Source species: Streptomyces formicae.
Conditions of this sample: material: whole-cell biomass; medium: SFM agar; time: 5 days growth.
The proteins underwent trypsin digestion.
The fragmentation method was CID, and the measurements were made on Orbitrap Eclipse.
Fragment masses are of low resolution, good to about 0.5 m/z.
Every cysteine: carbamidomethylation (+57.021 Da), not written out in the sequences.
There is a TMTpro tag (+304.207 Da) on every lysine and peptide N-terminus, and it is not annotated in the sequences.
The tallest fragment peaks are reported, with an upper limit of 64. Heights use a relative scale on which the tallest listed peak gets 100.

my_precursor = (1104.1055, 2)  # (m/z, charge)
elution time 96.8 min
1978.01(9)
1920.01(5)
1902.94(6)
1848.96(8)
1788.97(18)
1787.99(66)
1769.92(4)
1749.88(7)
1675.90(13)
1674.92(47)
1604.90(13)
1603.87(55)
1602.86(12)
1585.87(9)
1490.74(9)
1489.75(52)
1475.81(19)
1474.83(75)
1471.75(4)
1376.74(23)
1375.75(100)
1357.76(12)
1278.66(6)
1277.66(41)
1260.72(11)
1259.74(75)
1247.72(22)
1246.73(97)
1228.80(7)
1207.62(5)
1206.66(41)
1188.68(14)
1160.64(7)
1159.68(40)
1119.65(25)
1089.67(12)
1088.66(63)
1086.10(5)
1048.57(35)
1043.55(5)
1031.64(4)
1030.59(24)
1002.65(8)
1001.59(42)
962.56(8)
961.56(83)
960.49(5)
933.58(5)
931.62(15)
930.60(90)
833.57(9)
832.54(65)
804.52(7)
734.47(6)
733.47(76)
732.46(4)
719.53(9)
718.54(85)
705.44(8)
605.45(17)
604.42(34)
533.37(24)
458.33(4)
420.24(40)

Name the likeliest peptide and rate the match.
* DLAEVESASAPDIFVALR, 90%

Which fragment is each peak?
b1 (420.24); y4 (458.33); b2 (533.37); b3 (604.42); y5 (605.45); a4 (705.44); y6 (718.54); y6 M+1 (719.53); b4 (733.47); b4 M+1 (734.47); a5 (804.52); b5 (832.54); y7 (833.57); y8 (930.60); y8 M+1 (931.62); a6 (933.58); b6 (961.56); b6 M+1 (962.56); y9 (1001.59); y9 M+1 (1002.65); b7-H2O (1030.59); b7-H2O M+1 (1031.64); b7 (1048.57); y10 (1088.66); y10 M+1 (1089.67); b8 (1119.65); y11 (1159.68); y11 M+1 (1160.64); b9-H2O (1188.68); b9 (1206.66); b9 M+1 (1207.62); y12-H2O (1228.80); y12 (1246.73); y12 M+1 (1247.72); b10-H2O (1259.74); b10-H2O M+1 (1260.72); b10 (1277.66); b10 M+1 (1278.66); y13-H2O (1357.76); y13 (1375.75); y13 M+1 (1376.74); b12-H2O (1471.75); y14 (1474.83); y14 M+1 (1475.81); b12 (1489.75); b12 M+1 (1490.74); y15-H2O (1585.87); b13 (1602.86); y15 (1603.87); y15 M+1 (1604.90); y16 (1674.92); y16 M+1 (1675.90); b14 (1749.88); y17-H2O (1769.92); y17 (1787.99); y17 M+1 (1788.97); b15 (1848.96); b16-NH3 (1902.94); b16 (1920.01)

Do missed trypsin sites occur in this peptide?
None were missed.